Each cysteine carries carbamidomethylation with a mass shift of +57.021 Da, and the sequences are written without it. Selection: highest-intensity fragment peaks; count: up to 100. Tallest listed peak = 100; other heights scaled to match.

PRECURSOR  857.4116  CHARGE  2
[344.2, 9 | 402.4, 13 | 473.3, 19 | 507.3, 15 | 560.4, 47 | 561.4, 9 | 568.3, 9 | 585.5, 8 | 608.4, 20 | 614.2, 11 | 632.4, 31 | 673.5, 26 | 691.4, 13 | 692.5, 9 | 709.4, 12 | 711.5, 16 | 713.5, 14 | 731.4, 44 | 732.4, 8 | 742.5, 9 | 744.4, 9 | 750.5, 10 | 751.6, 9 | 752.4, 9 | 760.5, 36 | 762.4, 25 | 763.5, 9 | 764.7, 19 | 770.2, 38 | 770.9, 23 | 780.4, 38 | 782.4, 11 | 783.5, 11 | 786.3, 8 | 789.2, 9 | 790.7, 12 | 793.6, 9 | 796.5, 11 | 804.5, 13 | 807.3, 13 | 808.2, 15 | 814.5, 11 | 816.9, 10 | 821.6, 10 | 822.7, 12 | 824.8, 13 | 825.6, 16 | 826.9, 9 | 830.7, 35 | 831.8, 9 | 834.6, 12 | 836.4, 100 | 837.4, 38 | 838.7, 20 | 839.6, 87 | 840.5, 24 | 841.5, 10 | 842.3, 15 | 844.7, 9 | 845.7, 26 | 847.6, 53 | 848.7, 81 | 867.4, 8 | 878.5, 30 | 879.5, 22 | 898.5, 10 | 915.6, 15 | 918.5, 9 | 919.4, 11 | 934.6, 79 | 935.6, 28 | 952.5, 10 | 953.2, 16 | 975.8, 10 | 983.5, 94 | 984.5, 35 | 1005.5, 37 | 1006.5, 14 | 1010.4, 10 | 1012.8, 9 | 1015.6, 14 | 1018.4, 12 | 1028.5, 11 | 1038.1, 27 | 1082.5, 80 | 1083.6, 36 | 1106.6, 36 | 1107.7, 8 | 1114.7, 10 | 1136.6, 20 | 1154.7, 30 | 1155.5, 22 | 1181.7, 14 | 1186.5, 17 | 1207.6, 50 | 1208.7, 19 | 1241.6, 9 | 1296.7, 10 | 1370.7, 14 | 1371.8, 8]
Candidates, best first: {"DPMYTTASSSLSAGGIR": "confident, 99%"}
Monoisotopic mass: 1712.8039 Da
Precursor mass error: +2.7 ppm
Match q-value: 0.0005
Measured neutral mass: 1712.809 Da
Order not shown by the fragments: D1-M3, G14-R17
Fragment annotation:
y4	402.4
y5	473.3
y6	560.4
y7	673.5
y8	760.5
y9	847.6
y10	934.6
y11	1005.5
y12	1106.6
y13	1207.6
y14	1370.7
b3	344.2
b4	507.3
b5	608.4
b6	709.4
b7	780.4
b8	867.4
b11	1154.7
b12	1241.6
b6-H2O	691.4
b7-H2O	762.4
b11-H2O	1136.6
precursor-H2O++	848.7
y6 M+1	561.4
b7-H2O M+1	763.5
y10 M+1	935.6
y11 M+1	1006.5
y12 M+1	1107.7
b11 M+1	1155.5
y13 M+1	1208.7
y14 M+1	1371.8

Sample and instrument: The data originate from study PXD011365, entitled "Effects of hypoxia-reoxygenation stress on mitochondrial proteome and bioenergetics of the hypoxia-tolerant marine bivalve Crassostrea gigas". Sample source (organism): Magallana gigas. Sample conditions: material: gill mitochondria; extract: phosphoprotein-enriched mitochondrial proteins. Proteolytic enzyme: trypsin. MS2 resolution: low (0.5 m/z tolerance).